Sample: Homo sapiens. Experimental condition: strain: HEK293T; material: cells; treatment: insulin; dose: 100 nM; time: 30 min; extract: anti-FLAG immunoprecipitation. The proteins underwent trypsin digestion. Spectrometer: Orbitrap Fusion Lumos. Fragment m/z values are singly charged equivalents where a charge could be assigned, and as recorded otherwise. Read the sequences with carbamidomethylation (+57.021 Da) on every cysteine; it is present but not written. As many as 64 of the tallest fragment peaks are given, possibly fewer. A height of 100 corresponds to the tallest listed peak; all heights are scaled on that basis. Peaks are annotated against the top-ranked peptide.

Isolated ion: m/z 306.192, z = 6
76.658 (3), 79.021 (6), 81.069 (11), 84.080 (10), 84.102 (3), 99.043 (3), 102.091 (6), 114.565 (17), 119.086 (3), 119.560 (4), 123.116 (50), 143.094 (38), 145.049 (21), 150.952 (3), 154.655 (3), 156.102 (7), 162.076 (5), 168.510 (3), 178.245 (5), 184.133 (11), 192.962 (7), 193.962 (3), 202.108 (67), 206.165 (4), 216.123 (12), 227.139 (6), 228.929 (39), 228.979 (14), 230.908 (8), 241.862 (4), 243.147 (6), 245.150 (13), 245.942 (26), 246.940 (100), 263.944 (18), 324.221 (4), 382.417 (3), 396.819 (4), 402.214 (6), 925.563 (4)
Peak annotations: 324.221 y5^2
Sequence: LPILFAIGVNFLIFVR, 60%
Neutral mass: 1831.108 Da